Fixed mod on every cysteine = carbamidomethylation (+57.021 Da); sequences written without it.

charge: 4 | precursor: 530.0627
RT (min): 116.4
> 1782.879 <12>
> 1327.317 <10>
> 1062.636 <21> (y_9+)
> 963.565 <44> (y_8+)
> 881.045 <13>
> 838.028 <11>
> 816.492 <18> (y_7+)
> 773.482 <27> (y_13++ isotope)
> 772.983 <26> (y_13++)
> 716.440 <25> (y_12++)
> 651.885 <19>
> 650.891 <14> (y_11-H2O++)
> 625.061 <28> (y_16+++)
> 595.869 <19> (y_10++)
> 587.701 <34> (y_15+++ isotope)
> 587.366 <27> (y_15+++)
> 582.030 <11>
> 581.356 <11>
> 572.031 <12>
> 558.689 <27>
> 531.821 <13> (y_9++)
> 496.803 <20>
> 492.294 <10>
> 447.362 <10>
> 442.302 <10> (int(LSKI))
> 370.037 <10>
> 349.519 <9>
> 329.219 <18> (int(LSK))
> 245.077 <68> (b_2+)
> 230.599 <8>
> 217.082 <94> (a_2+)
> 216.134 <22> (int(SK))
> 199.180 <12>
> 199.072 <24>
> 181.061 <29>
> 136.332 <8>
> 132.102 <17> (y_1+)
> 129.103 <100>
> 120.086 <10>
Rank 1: DELSKIIQKVFASRKELL - confident
Modifications: none | Molecular formula: C96H165N25O28 | Precursor error: -1.8 ppm | Explained intensity: 58% | Bond coverage: 9 of 17 | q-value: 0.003 | Residues the ladder does not order: D1-E2, S4-K5, I7-Q8, A12-L17

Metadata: The peptides result from digestion with Asp-N. The peptide ions were fragmented by HCD; the mass spectrometer was Orbitrap Exploris 480.